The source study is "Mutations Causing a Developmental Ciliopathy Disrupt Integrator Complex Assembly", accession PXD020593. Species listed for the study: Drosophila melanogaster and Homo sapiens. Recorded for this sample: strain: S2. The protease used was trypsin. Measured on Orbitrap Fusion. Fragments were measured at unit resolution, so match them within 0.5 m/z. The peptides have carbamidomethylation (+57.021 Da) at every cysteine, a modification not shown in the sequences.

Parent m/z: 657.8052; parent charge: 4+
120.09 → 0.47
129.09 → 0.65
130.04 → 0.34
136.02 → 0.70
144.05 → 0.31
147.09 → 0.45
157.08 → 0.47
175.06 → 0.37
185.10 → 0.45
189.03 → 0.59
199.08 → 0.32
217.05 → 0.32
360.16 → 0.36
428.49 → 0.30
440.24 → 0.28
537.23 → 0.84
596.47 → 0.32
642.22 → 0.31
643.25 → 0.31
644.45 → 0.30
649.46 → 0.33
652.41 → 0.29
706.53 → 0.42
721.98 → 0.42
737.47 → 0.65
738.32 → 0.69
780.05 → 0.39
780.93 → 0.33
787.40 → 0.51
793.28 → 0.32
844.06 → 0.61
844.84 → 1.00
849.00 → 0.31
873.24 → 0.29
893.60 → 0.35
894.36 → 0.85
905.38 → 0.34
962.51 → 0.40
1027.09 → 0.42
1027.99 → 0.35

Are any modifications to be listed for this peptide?
Modifications to report: none.

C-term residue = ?
That is lysine (K).

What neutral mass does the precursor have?
2627.192 Da, which is the difference m/z − 1.00728 multiplied by 4.

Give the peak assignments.
120.09 = imm. F; 129.09 = y1-H2O; 136.02 = imm. Y; 147.09 = y1; 189.03 = a2; 217.05 = b2; 428.49 = y11³⁺; 440.24 = y4; 537.23 = y5; 642.22 = y11²⁺ or y16³⁺; 706.53 = y12²⁺; 738.32 = b13²⁺; 780.05 = y13²⁺; 787.40 = y7; 905.38 = y15²⁺; 962.51 = y16²⁺; 1027.09 = y17²⁺

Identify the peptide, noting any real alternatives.
DTSSGQEDSYFEEHTQLHPPPVK [90%]

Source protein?
LD26477p (Vostok, Q7K4R2, Drosophila melanogaster), residues 267 to 289.

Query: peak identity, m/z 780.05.
m/z 780.05 = y13²⁺; the last 13 residues (FEEHTQLHPPPVK), charge 2+.